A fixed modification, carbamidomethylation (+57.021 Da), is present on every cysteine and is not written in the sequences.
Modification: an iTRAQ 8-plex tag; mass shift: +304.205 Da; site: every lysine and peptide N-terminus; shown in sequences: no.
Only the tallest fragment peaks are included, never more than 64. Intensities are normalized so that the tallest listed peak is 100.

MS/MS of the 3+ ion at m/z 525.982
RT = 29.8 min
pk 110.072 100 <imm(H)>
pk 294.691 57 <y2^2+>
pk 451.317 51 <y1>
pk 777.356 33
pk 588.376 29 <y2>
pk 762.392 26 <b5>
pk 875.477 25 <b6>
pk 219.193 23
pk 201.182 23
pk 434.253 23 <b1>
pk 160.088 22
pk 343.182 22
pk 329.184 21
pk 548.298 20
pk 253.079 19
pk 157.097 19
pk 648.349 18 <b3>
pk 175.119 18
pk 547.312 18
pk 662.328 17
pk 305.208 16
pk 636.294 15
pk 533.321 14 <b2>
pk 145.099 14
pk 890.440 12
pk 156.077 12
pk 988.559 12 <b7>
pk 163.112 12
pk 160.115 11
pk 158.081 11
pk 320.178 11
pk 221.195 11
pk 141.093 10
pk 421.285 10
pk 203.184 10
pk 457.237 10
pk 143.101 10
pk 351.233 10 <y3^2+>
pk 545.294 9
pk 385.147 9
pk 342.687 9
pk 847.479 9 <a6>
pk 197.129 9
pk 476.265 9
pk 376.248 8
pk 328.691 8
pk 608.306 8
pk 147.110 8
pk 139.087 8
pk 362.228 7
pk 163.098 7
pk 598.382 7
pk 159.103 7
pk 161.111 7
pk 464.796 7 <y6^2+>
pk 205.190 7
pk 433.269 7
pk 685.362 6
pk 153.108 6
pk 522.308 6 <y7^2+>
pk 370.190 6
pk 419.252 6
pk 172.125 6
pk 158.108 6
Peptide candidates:
1) EVN(+0.98)GGLLHK (prob. 0.99)
Modified residues: deamidation on N3
Monoisotopic mass: 1574.9242 Da
Explained intensity: 39%
Measured neutral mass: 1574.924 Da
Order taken from the database: none

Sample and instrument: The sample originates from Penaeus vannamei. Sample conditions: material: hepatopancreas; treatment: white spot syndrome virus infection; time: 12 h post infection. The protease used was trypsin. Recorded on Q Exactive HF.